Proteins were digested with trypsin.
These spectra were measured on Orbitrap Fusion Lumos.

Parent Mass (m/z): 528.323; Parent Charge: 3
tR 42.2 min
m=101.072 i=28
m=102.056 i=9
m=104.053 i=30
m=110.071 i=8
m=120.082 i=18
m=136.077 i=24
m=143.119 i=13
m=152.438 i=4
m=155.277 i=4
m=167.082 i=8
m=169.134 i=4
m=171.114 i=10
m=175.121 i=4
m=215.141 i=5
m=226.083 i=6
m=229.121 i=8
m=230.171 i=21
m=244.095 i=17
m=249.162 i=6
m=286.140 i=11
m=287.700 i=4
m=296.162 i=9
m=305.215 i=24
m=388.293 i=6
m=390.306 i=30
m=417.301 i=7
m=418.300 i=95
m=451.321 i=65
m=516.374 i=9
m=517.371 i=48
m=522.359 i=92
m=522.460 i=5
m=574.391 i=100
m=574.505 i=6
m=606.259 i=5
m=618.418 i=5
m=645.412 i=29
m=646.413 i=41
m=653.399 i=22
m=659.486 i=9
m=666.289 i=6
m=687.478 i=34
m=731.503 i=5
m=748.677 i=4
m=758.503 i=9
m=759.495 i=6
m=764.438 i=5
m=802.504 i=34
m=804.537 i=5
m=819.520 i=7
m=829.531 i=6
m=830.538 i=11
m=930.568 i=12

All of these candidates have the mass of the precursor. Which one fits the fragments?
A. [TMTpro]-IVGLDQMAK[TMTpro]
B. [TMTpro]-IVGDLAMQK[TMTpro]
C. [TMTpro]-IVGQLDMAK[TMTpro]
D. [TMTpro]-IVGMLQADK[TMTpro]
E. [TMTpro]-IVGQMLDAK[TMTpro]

A, that is, [TMTpro]-IVGLDQMAK[TMTpro]. Count of matched b and y ions: 9 for A, 5 for B, 7 for C, 4 for D and 5 for E.

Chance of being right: 0.99
Fragment matches:
imm. Q: 101.07
imm. M: 104.05
int GL-CO: 143.12
int GL: 171.11
int LD: 229.12
int DQ: 244.10
int GLD: 286.14
whole tag: 305.22
a1: 390.31
b1: 418.30
y1: 451.32
b2: 517.37
y2: 522.36
b3: 574.39
y3: 653.40
b4: 687.48
y4-NH3: 764.44
b5: 802.50
b6: 930.57